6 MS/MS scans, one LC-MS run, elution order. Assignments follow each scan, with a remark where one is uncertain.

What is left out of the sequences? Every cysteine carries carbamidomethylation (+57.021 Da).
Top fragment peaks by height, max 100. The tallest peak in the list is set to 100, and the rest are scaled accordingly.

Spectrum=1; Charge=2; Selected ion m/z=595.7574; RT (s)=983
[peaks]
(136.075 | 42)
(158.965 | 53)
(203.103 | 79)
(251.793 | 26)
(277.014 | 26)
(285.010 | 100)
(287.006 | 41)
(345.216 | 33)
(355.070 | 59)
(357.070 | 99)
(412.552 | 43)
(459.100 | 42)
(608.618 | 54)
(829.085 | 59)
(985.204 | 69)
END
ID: none found

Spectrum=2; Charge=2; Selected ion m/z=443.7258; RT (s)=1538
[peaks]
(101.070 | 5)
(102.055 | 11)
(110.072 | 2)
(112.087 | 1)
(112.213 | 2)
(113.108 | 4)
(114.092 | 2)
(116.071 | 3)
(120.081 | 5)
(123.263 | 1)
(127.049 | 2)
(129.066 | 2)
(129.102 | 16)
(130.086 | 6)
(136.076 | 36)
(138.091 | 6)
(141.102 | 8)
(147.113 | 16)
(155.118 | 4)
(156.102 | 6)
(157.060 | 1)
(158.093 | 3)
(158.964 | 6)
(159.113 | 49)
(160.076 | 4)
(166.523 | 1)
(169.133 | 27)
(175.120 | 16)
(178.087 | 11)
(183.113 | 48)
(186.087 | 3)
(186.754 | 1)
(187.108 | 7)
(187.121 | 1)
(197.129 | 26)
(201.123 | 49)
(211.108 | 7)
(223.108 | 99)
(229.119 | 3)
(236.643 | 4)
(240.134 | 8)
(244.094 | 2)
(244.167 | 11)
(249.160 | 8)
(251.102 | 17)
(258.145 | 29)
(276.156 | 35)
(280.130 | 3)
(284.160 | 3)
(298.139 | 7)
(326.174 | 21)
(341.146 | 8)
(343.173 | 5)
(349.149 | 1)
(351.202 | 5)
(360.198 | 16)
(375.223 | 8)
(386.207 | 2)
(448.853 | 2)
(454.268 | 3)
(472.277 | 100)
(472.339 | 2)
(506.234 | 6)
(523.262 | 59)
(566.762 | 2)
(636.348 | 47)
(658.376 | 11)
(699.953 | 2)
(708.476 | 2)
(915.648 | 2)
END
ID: SYIYGQR [moderate, 65%]
Explained peaks:
  223.108 a(2)
  523.262 y(4)
  636.348 y(5)
  136.076 Imm-Y
  251.102 b(2)
  175.120 y(1)
  360.198 y(3)
  506.234 y(4)-NH3
  343.173 y(3)-NH3
  101.070 Imm-Q
  158.093 y(1)-NH3
  349.149 internal YGQ
  112.087 Imm-R-NH3

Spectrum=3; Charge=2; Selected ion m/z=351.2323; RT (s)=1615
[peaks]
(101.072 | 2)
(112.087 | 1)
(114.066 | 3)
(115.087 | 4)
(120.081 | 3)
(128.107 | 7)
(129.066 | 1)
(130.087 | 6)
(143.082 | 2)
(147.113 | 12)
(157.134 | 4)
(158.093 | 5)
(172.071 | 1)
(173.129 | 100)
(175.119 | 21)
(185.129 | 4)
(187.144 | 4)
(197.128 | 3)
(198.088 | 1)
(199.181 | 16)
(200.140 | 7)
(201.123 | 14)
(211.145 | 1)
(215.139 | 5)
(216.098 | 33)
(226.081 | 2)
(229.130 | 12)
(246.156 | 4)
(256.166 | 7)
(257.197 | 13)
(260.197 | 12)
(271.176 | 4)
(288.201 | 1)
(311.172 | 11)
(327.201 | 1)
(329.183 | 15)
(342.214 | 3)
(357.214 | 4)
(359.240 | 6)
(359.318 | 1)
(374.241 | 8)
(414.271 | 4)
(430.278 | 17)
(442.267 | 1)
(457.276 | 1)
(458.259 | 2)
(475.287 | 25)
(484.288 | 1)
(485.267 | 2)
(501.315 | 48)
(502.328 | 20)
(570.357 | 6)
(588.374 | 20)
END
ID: LTGGLLK [moderate, 65%]
Explained peaks:
  588.374 y(6)
  329.183 b(4)
  147.113 y(1)
  260.197 y(2)
  311.172 b(4)-H2O
  130.087 y(1)-NH3
  570.357 y(6)-H2O
  215.139 b(2)
  414.271 a(5)
  187.144 a(2)
  197.128 b(2)-H2O
  442.267 b(5)

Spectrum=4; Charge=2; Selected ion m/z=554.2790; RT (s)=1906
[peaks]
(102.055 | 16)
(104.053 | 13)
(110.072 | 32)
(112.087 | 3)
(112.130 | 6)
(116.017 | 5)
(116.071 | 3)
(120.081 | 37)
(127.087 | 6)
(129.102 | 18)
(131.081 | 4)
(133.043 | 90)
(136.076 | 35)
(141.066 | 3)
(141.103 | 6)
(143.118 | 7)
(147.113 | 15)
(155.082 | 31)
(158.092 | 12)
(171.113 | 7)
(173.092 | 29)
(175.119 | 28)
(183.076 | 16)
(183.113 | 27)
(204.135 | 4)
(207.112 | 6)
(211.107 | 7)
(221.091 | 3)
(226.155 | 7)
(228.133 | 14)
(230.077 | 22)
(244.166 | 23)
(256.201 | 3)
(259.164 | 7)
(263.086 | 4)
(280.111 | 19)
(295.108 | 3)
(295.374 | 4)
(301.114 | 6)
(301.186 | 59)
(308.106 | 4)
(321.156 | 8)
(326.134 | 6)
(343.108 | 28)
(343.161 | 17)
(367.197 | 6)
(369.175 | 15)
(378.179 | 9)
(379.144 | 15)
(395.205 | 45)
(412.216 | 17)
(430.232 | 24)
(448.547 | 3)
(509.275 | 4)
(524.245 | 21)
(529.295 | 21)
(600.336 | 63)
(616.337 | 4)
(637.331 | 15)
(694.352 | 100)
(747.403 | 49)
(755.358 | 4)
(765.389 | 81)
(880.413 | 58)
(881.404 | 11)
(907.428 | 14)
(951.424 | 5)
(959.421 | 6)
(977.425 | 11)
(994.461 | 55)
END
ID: no peptide assigned
Some peaks fit a peptide that may have been co-isolated: EACFAVEGPK (2+, m/z 554.26): y(1) 147.113, y(2) 244.166, y(3) 301.186, y(4) 430.232, y(5) 529.295, y(6) 600.336, y(7) 747.403, y(8) 907.428

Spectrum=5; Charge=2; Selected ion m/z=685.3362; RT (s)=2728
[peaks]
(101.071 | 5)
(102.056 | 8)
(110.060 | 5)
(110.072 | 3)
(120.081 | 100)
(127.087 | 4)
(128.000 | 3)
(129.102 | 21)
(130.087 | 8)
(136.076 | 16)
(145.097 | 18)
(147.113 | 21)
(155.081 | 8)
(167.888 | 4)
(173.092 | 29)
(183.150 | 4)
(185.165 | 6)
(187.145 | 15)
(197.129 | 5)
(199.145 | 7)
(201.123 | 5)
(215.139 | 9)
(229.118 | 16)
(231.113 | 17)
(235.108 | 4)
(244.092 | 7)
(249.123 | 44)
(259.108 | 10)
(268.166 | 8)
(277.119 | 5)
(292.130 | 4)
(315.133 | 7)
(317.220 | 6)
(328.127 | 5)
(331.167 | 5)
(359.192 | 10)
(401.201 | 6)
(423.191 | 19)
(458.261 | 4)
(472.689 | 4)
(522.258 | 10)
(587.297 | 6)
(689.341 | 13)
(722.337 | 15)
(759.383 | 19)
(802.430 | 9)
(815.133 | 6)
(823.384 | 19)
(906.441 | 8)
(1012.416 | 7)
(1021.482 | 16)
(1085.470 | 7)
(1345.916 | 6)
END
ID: EFSGFIENEAVK [high, 85%]
Formula: C62H92N14O21
Cleavages seen: 5 of 11
Explained peaks:
  120.081 Imm-F
  249.123 a(2)
  129.102 y(1)-H2O
  147.113 y(1)
  689.341 y(6)
  259.108 b(2)-H2O
  802.430 y(7)
  102.056 a(1)
  130.087 y(1)-NH3
  315.133 internal NEA
  317.220 y(3)
  277.119 b(2)
  292.130 internal FSG
Further peaks fit a co-eluting peptide: ATLDFTAEVM[+15.9949]EK (2+, m/z 685.83): b(2) 173.092, b(4) 401.201, y(3) 423.191, y(4) 522.258, y(6) 722.337, y(7) 823.384

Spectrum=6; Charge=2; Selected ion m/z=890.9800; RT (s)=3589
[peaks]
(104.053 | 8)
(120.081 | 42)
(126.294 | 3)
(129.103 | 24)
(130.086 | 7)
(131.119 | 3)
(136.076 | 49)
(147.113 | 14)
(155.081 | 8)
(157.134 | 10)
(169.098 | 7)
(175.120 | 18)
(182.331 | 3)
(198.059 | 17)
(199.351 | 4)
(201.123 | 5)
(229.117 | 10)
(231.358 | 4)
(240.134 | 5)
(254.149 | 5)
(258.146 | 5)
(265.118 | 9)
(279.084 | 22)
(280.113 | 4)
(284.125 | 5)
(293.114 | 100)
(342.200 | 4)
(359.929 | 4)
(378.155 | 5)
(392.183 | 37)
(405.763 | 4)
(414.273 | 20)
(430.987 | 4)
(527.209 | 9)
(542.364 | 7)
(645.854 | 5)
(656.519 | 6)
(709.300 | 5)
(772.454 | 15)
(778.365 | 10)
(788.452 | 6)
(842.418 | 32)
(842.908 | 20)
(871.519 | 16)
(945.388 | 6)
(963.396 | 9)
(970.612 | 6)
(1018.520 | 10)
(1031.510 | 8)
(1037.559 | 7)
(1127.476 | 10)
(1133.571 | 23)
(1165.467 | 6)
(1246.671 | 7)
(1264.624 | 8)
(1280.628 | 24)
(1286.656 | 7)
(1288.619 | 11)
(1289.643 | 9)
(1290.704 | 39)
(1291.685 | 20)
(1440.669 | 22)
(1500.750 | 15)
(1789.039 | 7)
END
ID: YEVVPGVSSFTAAAAAIK [low, 50%]
Explained peaks:
  293.114 b(2)
  136.076 Imm-Y
  120.081 Imm-F
  1290.704 y(14)
  392.183 b(3)
  129.103 y(1)-H2O
  147.113 y(1)
  265.118 a(2)
  130.086 y(1)-NH3
  1037.559 y(11)
  254.149 internal VPG
  645.854 y(14)++

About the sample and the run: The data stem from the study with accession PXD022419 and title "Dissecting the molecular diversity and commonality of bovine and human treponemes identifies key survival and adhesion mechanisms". Sample conditions: organism: Treponema pedis; material: cell pellet. The digesting enzyme was trypsin. MS used: Q Exactive.